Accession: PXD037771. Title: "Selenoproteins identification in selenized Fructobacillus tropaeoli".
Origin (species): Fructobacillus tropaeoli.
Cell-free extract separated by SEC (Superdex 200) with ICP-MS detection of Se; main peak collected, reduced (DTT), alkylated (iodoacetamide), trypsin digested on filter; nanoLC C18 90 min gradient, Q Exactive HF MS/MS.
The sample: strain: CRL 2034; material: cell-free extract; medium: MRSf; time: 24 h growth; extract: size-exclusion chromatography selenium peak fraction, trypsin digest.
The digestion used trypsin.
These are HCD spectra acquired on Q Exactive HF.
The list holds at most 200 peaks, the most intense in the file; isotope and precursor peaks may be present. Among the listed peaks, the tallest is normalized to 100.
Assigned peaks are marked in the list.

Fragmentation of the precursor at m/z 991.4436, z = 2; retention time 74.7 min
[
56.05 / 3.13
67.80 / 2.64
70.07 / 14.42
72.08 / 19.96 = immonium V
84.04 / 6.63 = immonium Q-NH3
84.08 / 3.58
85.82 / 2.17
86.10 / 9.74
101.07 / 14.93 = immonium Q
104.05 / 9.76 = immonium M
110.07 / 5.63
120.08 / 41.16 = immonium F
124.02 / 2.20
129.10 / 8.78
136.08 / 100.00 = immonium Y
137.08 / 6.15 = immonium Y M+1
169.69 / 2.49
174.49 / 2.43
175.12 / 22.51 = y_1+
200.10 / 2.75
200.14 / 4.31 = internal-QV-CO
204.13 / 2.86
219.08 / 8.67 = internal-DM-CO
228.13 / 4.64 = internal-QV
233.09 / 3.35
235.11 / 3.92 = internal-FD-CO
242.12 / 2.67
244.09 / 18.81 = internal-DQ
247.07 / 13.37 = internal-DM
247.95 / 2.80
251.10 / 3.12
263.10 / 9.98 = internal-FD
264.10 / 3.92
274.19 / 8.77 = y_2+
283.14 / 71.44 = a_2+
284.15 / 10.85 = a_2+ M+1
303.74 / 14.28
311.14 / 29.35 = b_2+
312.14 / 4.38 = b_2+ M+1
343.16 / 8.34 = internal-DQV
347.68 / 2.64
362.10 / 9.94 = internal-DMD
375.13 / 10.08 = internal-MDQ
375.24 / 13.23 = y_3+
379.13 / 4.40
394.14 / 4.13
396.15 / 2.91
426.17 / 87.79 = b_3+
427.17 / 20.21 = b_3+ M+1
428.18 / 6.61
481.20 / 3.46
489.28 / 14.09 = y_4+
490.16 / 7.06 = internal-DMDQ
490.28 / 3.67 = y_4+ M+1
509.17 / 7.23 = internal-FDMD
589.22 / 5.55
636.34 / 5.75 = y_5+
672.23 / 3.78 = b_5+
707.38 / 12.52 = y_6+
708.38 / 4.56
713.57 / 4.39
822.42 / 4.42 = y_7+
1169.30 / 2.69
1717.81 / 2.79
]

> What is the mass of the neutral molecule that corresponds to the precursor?
M = (m/z − 1.00728) × 2 = 1980.873 Da.

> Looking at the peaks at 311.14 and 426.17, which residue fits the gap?
That is a gap of 115.03, so it matches aspartate (D) (residue mass 115.03).

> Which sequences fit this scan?
YFDMDQVFNDAFNTVR (prob. 0.99)

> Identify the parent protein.
UDP-galactopyranose mutase (Glf) (R53137_KAKDMLNK_00475, A0ABM9MQX2), residues 364 to 379; the same sequence is also encoded elsewhere (other genes: 1).

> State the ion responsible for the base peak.
The signal at m/z 136.08 is annotated immonium Y: the immonium ion of tyrosine.